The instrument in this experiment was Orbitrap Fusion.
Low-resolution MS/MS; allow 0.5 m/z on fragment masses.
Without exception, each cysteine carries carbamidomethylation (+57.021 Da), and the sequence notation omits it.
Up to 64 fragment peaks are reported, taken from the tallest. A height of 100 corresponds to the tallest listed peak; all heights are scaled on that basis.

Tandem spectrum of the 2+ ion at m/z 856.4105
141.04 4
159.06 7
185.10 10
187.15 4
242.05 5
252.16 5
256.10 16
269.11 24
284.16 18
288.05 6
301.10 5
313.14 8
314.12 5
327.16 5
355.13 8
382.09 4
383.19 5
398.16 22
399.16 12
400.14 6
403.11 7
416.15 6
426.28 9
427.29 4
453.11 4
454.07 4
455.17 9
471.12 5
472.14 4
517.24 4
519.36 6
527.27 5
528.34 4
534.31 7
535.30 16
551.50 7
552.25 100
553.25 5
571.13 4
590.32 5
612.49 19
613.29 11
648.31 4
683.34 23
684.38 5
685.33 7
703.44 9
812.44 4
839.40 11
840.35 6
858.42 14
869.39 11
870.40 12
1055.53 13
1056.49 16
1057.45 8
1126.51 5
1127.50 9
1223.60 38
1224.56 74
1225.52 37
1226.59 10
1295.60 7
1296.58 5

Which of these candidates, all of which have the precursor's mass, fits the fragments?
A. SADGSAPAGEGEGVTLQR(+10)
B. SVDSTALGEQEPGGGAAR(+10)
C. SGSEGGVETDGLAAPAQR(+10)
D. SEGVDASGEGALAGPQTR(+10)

Answer A: SADGSAPAGEGEGVTLQR(+10).

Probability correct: 99%
Identified fragments:
185.10	y(1)
426.28	y(3)
527.27	y(4)
683.34	y(6)
812.44	y(7)
869.39	y(8)
1055.53	y(10)
1126.51	y(11)
1223.60	y(12)
612.49	y(12)(2+)
159.06	b(2)
141.04	b(2)-H2O
256.10	b(3)-H2O
471.12	b(6)-H2O
684.38	y(6) M+1